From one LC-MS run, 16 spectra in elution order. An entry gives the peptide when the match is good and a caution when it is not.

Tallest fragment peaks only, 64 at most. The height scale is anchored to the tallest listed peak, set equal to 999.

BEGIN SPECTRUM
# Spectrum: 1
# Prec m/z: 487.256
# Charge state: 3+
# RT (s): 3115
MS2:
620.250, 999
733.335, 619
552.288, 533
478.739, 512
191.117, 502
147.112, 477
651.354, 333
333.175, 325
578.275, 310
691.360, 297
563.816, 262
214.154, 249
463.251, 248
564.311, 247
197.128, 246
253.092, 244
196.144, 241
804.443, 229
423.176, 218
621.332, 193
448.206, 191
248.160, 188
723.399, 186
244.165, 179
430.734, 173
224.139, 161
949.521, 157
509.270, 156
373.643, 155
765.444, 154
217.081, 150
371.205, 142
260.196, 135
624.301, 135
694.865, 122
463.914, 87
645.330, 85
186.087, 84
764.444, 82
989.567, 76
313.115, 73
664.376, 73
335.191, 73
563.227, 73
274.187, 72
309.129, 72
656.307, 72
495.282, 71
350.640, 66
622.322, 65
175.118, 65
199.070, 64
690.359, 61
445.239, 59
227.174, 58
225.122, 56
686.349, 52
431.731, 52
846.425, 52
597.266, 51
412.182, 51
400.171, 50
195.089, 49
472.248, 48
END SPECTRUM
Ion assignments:
y1 147.11
a2 191.12
y2 248.16
y3 335.19
y4-H2O 445.24
y4 463.25
y8++ 495.28
y9++ 563.82
y5 578.28
y10++ 621.33
b5 656.31
y11-NH3++ 686.35
y6 691.36
y11++ 694.87
y7 804.44
y8 989.57
Match: AFDHK[Carbamidomethyl]LLDQSTK (90%)
Modifications: carbamidomethylation on K5; Share of listed intensity explained: 28%; Observed mass: 1458.746 Da

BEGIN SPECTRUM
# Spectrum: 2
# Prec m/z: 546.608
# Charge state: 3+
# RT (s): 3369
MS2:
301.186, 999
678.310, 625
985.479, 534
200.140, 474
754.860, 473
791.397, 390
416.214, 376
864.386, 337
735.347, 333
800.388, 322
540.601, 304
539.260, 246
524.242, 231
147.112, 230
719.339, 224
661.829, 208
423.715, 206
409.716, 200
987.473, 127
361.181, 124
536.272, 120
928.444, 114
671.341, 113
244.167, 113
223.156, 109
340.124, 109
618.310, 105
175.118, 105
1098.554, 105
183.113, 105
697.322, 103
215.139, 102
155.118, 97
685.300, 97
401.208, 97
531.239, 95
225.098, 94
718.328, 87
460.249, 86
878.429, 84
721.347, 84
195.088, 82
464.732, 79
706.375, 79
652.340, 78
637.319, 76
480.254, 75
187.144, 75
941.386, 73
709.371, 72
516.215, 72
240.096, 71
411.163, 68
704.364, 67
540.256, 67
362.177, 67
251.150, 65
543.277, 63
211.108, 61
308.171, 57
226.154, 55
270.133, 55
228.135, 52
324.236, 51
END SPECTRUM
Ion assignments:
y1 147.11
b2-NH3 183.11
internal-GH 195.09
b2 200.14
internal-HL-CO 223.16
internal-SH 225.10
y2-H2O 226.15
y2 244.17
internal-HL 251.15
b5++ 270.13
y3 301.19
internal-HLG 308.17
internal-DSH 340.12
internal-ADSH 411.16
y4 416.21
b8++ 423.72
y8++ 464.73
b9++ 480.25
y5 531.24
b5 539.26
parent-NH3+++ 540.60
y11++ 618.31
b6 652.34
y12++ 661.83
y6 678.31
b13++ 697.32
b7 709.37
y13++ 719.34
y14++ 754.86
y7 791.40
y8 928.44
y9 985.48
y10 1098.55
Match: KADSHLGHLFDDGPK at M+1 (99%)
Modifications: none; Share of listed intensity explained: 66%; Observed mass: 1636.802 Da (M+1 peak)

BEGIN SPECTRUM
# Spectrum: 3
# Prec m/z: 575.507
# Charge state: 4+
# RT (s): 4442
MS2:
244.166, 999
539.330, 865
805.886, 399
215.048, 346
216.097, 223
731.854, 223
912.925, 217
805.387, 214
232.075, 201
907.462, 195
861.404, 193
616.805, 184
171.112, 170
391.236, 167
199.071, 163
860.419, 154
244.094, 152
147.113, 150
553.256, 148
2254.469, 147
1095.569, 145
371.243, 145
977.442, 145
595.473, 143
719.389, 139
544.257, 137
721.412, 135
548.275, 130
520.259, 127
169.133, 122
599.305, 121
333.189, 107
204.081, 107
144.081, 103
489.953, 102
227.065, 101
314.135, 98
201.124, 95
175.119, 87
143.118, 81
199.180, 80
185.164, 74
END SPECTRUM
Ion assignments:
y1 147.11
a2 204.08
b2 232.08
y2 244.17
y3 391.24
y8++ 548.28
y9++ 616.81
y11++ 731.85
y12++ 805.39
y12++ 13C 805.89
y13-H2O++ 860.42
y14++ 912.93
y15++ 977.44
Match: AC[Carbamidomethyl]NESQFTEHFEK[Carbamidomethyl]QDFPK (70%)
Observed mass: 2297.999 Da

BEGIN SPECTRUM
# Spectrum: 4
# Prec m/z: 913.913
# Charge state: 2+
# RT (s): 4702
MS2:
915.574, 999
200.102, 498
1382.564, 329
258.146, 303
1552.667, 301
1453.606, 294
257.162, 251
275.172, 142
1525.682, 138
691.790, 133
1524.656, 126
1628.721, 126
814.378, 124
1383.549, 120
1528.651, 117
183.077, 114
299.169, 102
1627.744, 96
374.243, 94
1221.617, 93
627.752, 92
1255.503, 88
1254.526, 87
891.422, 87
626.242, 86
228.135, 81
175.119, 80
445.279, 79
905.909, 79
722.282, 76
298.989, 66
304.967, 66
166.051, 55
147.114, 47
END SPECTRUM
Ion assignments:
y1 147.11
b2-NH3 183.08
b2 200.10
internal-QV 228.14
y2-H2O 257.16
y2-NH3 258.15
y2 275.17
b3 299.17
y3 374.24
y4 445.28
b7 722.28
y15++ 814.38
b13 1382.56
b14 1453.61
y14 1528.65
b15 1552.67
y15 1627.74
Match: AQVGNDDSPEFAEAVQK, carrying a sodium ion in place of a proton (+21.982 Da) at an undetermined site (40%)
Observed mass: 1825.811 Da

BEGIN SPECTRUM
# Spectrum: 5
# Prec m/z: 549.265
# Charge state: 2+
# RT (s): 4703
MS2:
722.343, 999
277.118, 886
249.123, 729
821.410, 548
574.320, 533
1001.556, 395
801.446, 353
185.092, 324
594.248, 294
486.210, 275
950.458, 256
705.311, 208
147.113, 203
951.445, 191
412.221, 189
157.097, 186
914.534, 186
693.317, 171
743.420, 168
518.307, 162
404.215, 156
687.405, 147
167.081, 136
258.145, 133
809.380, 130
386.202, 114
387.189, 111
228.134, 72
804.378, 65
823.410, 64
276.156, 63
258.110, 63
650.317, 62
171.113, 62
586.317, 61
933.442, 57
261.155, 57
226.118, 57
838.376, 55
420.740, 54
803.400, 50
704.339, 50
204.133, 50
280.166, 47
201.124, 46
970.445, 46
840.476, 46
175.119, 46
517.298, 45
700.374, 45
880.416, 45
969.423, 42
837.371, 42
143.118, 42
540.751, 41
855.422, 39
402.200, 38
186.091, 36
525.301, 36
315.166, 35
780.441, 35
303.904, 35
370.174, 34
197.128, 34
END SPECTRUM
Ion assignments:
y1 147.11
internal-VP 197.13
a2 249.12
y2 261.16
b2 277.12
y7-H2O++ 402.20
parent-NH3++ 540.75
y6-H2O 704.34
y6-NH3 705.31
y6 722.34
y7-H2O 803.40
y7-NH3 804.38
a7 809.38
y7 821.41
b7 837.37
y8 950.46
Match: FEVPNVENK and a sodium ion in place of a proton (+21.982 Da), position not fixed by the fragments (90%)
Observed mass: 1096.515 Da

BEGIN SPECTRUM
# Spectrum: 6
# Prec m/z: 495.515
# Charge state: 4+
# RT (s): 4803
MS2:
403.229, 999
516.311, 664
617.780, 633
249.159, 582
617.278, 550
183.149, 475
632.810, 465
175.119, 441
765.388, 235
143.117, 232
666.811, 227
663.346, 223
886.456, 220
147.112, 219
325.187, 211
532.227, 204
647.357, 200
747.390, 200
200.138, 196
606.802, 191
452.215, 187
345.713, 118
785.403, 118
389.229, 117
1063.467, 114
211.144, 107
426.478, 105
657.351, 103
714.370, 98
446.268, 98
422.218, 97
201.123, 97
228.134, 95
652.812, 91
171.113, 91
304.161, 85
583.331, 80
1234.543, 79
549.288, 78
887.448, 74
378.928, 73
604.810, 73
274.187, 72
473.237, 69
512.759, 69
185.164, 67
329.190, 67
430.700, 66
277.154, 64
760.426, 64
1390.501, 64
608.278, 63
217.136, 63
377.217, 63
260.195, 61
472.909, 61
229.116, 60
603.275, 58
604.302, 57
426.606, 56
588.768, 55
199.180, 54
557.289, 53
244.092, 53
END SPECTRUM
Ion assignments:
y1 175.12
a2 249.16
b2 277.15
internal-PLN 325.19
y12+++ 422.22
y4 446.27
y5 583.33
y11++ 604.30
y12++ 632.81
y6 714.37
y7 785.40
y8 886.46
Match: YLPLNIGPSHTAMHGTLR at M+1 (99%)
Modifications: none; Share of listed intensity explained: 23%; Observed mass: 1978.031 Da (M+1 peak)

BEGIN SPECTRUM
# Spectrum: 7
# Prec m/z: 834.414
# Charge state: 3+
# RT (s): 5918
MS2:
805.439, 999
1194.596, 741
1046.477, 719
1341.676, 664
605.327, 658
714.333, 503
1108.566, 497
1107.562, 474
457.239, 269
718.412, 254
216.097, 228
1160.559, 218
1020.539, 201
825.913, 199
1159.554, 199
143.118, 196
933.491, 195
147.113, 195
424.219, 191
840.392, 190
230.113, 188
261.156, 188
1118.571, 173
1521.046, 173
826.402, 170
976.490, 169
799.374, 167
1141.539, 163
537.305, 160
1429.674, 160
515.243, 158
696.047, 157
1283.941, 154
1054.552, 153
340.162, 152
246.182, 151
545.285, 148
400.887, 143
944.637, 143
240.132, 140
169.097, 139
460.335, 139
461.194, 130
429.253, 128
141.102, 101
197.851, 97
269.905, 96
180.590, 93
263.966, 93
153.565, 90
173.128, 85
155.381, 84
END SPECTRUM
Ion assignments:
y1 147.11
internal-SQ 216.10
b3 230.11
y2 246.18
b4-H2O 340.16
b5 457.24
y11-H2O++ 545.29
y6 605.33
y7 718.41
y8 805.44
y9 933.49
y10 1020.54
b11 1046.48
y11 1107.56
y11 13C 1108.57
b12-H2O 1141.54
b12 1159.55
b12 13C 1160.56
y12 1194.60
y13 1341.68
Match: AGTQVSTTGNEIFSSSQSLSNSAVK at M+1 (99%)
Modifications: none; Share of listed intensity explained: 60%; Observed mass: 2500.220 Da (M+1 peak)

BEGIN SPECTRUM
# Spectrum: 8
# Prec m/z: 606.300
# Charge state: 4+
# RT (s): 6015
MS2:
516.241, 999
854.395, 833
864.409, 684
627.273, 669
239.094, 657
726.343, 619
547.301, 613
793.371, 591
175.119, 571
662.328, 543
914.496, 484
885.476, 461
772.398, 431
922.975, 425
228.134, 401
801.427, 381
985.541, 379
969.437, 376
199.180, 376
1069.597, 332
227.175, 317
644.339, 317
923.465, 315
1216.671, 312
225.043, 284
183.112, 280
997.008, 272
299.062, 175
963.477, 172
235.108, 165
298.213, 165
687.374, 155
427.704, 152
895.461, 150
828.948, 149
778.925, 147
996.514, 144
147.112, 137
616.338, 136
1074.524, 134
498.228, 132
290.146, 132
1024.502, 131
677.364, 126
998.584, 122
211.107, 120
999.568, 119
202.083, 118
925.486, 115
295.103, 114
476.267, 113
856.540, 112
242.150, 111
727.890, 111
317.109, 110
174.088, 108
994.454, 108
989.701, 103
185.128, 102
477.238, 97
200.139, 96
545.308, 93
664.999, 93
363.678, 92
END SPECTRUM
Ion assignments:
y1 175.12
a2 200.14
b2-NH3 211.11
b2 228.13
y2 290.15
internal-AIL 298.21
internal-NSD 317.11
y4-H2O 498.23
y4 516.24
y5 644.34
y11++ 677.36
y12++ 727.89
y6 772.40
y14++ 828.95
y7 885.48
y16++ 922.98
y17++ 996.51
y17++ 13C 997.01
y9 1069.60
y10 1216.67
Match: INSDFGMTTTHFAILQKPEDR at M+1 (98%)
Modifications: none; Share of listed intensity explained: 33%; Observed mass: 2421.171 Da (M+1 peak)

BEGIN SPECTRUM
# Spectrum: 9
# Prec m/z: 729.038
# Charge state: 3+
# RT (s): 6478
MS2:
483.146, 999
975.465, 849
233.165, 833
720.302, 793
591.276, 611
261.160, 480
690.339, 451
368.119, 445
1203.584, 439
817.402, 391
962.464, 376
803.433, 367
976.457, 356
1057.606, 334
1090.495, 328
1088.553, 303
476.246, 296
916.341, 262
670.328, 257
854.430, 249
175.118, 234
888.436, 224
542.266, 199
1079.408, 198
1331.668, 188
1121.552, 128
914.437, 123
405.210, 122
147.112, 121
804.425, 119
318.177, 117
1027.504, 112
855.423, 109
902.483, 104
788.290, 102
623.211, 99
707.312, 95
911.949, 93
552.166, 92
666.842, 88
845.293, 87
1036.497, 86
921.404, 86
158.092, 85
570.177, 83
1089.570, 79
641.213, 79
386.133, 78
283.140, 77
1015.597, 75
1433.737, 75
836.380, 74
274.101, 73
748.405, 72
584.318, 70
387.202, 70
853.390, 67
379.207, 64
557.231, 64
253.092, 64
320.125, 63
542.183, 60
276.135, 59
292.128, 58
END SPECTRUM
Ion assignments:
y1 147.11
a2 233.17
b2 261.16
internal-TDG 274.10
internal-GFA 276.14
y3 318.18
internal-DGF 320.13
y4-H2O 387.20
y4 405.21
y5 476.25
y6 591.28
y7 690.34
y8 803.43
y16-NH3++ 817.40
y17++ 854.43
y9 902.48
y18++ 911.95
b19++ 962.46
y20-NH3++ 1027.50
y11 1088.55
y12 1203.58
y13 1331.67
Match: IFTDGFATKN[Deamidated]GEVLVDASGNK at M+1 (90%)
Modifications: deamidation on N10; Share of listed intensity explained: 43%; Observed mass: 2184.092 Da (M+1 peak)

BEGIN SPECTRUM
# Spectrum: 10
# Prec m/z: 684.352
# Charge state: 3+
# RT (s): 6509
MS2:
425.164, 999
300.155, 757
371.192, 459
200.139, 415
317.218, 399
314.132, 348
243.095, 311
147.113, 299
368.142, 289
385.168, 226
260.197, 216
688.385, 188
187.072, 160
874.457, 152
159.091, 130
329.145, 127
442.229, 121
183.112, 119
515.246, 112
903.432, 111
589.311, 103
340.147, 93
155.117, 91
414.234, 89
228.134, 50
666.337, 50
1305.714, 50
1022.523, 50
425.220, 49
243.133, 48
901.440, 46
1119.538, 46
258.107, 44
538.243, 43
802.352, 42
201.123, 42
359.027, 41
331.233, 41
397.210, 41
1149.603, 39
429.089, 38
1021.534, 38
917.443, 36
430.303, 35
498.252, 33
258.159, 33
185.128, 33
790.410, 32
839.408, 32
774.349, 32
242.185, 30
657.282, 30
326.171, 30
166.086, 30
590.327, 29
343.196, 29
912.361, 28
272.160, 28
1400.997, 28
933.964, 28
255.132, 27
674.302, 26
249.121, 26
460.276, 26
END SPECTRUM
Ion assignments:
y1 147.11
immonium W 159.09
a2 200.14
b2 228.13
y2-H2O 242.19
y2 260.20
y3 331.23
y4 460.28
b9++ 515.25
y6 688.39
y13++ 790.41
b7 802.35
y14-NH3++ 839.41
y7 874.46
y15-NH3++ 903.43
y8 1021.53
y9 1149.60
Match: NIQDHHGVQFWVEEALK at M+1 (90%)
Modifications: none; Share of listed intensity explained: 25%; Observed mass: 2050.034 Da (M+1 peak)

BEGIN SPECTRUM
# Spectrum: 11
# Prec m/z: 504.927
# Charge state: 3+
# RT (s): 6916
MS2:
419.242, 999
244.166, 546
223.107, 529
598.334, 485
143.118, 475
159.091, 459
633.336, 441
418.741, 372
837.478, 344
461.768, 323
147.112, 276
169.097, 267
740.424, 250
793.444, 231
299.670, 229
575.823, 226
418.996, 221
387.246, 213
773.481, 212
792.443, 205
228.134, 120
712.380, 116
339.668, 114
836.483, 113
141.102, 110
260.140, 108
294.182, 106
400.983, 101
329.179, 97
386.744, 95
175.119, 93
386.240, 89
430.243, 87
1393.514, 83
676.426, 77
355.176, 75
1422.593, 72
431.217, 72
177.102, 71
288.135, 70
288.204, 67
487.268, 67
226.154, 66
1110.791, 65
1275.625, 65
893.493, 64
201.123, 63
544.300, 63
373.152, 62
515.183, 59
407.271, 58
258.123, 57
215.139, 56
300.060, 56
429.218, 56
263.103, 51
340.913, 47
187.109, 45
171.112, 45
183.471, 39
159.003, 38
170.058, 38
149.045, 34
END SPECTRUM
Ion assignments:
y1 147.11
immonium W 159.09
y2-H2O 226.15
b2 228.13
y2 244.17
y5++ 299.67
b3 329.18
internal-PAW 355.18
internal-WAD 373.15
y3 430.24
y5 598.33
y6 712.38
Match: INTWADVNPAWPK at M+1 (99%)
Modifications: none; Share of listed intensity explained: 25%; Observed mass: 1511.759 Da (M+1 peak)

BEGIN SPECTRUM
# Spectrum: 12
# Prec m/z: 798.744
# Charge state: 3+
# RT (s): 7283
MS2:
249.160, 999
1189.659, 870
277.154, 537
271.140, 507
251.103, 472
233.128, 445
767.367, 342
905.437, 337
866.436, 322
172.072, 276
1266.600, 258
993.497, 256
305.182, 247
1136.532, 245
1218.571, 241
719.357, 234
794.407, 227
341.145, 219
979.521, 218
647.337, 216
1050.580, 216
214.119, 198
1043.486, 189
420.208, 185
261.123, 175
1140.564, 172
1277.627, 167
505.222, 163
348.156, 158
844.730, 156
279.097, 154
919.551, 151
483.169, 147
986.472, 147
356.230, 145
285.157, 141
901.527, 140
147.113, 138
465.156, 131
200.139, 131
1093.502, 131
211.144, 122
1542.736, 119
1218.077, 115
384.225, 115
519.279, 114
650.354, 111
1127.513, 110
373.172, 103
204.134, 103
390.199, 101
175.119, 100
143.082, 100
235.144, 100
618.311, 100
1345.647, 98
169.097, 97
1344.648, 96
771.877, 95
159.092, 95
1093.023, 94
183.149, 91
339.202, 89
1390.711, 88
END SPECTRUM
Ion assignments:
b2 143.08
y1 147.11
immonium W 159.09
b3 214.12
y3-NH3 373.17
y3 390.20
y4 505.22
y5 618.31
y6 719.36
b10-H2O 901.53
y7 905.44
b11 1050.58
y12 1344.65
y12 13C 1345.65
b15 1390.71
Match: AAAIAVIHTAMPAGDVWTIDQN[Deamidated]K (95%)
Modifications: deamidation on N22; Share of listed intensity explained: 17%; Observed mass: 2393.210 Da

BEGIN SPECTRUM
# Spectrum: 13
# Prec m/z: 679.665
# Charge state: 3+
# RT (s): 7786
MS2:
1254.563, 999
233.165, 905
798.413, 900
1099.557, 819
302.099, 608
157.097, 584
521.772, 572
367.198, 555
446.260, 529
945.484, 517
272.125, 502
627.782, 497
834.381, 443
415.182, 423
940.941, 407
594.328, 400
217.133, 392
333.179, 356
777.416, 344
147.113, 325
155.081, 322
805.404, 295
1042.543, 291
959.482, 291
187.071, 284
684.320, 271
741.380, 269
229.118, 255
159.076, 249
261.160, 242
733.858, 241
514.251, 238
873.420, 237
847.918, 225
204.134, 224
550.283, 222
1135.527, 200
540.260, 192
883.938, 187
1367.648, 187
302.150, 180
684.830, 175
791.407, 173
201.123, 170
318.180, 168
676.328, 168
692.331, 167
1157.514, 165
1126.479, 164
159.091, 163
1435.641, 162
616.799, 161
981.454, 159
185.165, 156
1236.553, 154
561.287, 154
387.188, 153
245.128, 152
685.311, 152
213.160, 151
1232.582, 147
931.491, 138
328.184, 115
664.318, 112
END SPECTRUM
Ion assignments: -
Match: none found
Observed mass: 2035.973 Da

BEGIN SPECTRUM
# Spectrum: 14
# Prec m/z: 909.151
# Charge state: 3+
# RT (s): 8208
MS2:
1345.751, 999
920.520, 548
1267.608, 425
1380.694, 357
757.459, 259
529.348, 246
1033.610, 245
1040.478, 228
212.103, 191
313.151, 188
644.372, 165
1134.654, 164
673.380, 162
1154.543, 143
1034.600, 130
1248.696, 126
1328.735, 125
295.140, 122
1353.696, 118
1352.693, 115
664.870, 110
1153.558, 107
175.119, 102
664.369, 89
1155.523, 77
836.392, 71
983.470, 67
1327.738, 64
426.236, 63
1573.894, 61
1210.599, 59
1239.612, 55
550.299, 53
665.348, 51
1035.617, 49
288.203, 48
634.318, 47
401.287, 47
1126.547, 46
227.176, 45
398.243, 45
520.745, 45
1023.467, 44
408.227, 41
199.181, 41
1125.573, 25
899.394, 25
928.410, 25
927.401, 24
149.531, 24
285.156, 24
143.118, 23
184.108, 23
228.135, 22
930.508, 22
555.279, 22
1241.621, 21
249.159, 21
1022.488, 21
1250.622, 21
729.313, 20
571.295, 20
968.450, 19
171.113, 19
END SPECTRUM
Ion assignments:
internal-GL-CO 143.12
internal-GL 171.11
y1 175.12
internal-PN-CO 184.11
a2 199.18
internal-PN 212.10
b2 227.18
internal-GLG 228.14
internal-GLGG 285.16
y2 288.20
internal-PNT-H2O 295.14
internal-PNT 313.15
y3 401.29
internal-LPNT 426.24
b10++ 520.75
y4 529.35
b5 550.30
y5 644.37
y11-H2O++ 664.37
y11-NH3++ 664.87
y11++ 673.38
y6 757.46
b8 836.39
y7 920.52
b9 983.47
y8 1033.61
b10 1040.48
a11 1125.57
y9 1134.65
b11 1153.56
b12 1210.60
a13 1239.61
y23-NH3++ 1241.62
y10 1248.70
b13 1267.61
y11-H2O 1327.74
y11-NH3 1328.74
y11 1345.75
a14 1352.69
a14 13C 1353.70
b14 1380.69
Match: ILADHN[Deamidated]GNFGLGGLPNTLYLDQLLR (75%); else ILADHNGN[Deamidated]FGLGGLPNTLYLDQLLR (20%)
The doubt is over which residue is modified.
Observed mass: 2724.431 Da

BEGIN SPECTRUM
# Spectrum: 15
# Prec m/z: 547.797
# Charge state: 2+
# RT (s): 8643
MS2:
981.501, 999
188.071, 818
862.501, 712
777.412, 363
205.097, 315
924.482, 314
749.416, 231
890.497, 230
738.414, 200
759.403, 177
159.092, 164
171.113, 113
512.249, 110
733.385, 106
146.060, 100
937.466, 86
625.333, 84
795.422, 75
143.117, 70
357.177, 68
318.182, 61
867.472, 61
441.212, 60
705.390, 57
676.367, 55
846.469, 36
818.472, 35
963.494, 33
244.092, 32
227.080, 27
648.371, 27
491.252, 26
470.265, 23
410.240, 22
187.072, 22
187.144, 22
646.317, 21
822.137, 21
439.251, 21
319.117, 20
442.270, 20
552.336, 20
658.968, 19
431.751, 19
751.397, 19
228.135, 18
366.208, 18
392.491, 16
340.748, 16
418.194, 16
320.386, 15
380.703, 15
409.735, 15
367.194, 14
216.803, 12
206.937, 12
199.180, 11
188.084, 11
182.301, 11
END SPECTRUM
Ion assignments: -
Match: no confident match
Observed mass: 1093.579 Da

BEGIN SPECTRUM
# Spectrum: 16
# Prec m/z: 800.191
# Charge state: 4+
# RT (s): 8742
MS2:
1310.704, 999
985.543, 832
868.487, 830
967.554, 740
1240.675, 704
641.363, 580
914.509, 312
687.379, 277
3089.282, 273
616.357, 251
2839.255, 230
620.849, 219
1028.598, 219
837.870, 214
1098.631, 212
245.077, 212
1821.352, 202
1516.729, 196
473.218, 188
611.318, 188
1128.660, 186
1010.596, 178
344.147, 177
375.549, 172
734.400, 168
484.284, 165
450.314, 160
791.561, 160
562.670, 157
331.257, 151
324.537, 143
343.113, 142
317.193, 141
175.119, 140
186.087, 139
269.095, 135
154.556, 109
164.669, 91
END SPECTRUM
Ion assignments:
y1 175.12
internal-NA 186.09
y3 317.19
internal-IDD 344.15
b8++ 484.28
b5 641.36
y7 687.38
b7 868.49
y9 914.51
b8 967.55
y10 985.54
y11 1098.63
b11 1310.70
Match: RIEEIINVIDDIAFQTNLLALNAAVEAAR at M+2 (85%)
Modifications: none; Share of listed intensity explained: 52%; Observed mass: 3196.735 Da (M+2 peak)

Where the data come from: Sample conditions: organism: Bdellovibrio bacteriovorus; material: cells; extract: whole cell extract; method: Q Exactive, HCD, 120 min gradient. Proteins were subjected to digestion with trypsin. The spectra were recorded with HCD fragmentation.